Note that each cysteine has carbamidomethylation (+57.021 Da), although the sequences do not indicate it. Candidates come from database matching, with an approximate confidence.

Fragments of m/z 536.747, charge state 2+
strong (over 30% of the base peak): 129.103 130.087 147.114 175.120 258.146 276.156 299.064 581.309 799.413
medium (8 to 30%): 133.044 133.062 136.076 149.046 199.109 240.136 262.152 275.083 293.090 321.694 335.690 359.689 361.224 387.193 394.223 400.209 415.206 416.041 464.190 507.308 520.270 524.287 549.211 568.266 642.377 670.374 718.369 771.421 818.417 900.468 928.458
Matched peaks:
175.120 → y1
262.152 → y2
361.224 → y3
524.287 → y4
581.309 → y5
718.369 → y6
359.689 → y6++
549.211 → b5
415.206 → y7-NH3++
136.076 → immonium Y
Call: (pyro)-QDQHGYVSR, 0.99
Formula: C45H65N15O16 | Monoisotopic mass: 1071.4734 Da | Intensity explained: 28% | Cleavages seen: 6 of 8 | Measured neutral mass: 1071.479 Da

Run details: Species of origin: Bombyx mori. Experimental condition: material: whole animal; time: egg, freshly laid (white); stage: egg. Proteins were subjected to digestion with trypsin. The instrument in this experiment was Orbitrap Exploris 480; ions were fragmented by HCD.